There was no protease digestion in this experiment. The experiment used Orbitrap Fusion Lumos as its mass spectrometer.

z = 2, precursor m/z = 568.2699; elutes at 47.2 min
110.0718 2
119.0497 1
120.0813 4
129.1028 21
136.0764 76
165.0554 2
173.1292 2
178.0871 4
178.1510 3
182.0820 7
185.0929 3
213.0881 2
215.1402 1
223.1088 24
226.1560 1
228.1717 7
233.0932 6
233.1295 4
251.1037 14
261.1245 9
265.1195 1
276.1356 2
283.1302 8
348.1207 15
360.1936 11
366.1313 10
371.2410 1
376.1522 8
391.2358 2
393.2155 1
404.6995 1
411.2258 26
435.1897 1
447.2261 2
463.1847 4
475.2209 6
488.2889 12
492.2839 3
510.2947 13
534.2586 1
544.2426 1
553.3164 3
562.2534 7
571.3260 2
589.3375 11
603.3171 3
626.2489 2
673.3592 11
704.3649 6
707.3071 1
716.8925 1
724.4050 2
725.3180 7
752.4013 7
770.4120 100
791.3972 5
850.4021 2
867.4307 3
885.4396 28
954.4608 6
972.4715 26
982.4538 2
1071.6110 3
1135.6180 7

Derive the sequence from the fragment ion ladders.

Precursor (2+) at m/z 568.2699: neutral mass 1134.525 Da.

Reading the y ions from the C-terminus, with water plus a proton (19.018) as the start:
y1 182.0820: +163.0642 = Y
y2 283.1302: +101.0482 = T
y3 411.2258: +128.0956 = K
y4 510.2947: +99.0689 = V
y5 673.3592: +163.0645 = Y
y6 770.4120: +97.0528 = P
y7 885.4396: +115.0276 = D
y8 972.4715: +87.0319 = S
Between the last y ion and the whole peptide (MH+): 163.06 = Y

b-ion series, N-terminus onward, starting at 1.007 (a proton):
b2 251.1037: +250.0964 = a gap consistent with C + F, or S + Y
b3 366.1313: +115.0276 = D
b4 463.1847: +97.0534 = P
b5 626.2489: +163.0642 = Y
b6 725.3180: +99.0691 = V
b8 954.4608: +229.1428 = a gap consistent with K + T
Subtract the last b ion from the whole peptide (MH+, less water): 163.06 = Y

Match = YSDPYVKTY, mass (calc.) = 1134.523 Da.

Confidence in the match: almost certain
Peak annotations:
136.0764 imm. Y
182.0820 y1
185.0929 internal-DP-CO
213.0881 internal-DP
223.1088 a2
228.1717 internal-VK
233.0932 b2-H2O
233.1295 internal-PY-CO
251.1037 b2
261.1245 internal-PY
265.1195 y2-H2O
283.1302 y2
348.1207 b3-H2O
360.1936 internal-PYV
366.1313 b3
376.1522 internal-DPY
391.2358 internal-YVK
393.2155 y3-H2O
411.2258 y3
435.1897 a4
463.1847 b4
475.2209 internal-DPYV
488.2889 internal-PYVK
492.2839 y4-H2O
510.2947 y4
589.3375 internal-PYVKT
626.2489 b5
673.3592 y5
707.3071 b6-H2O
725.3180 b6
752.4013 y6-H2O
770.4120 y6
867.4307 y7-H2O
885.4396 y7
954.4608 b8
972.4715 y8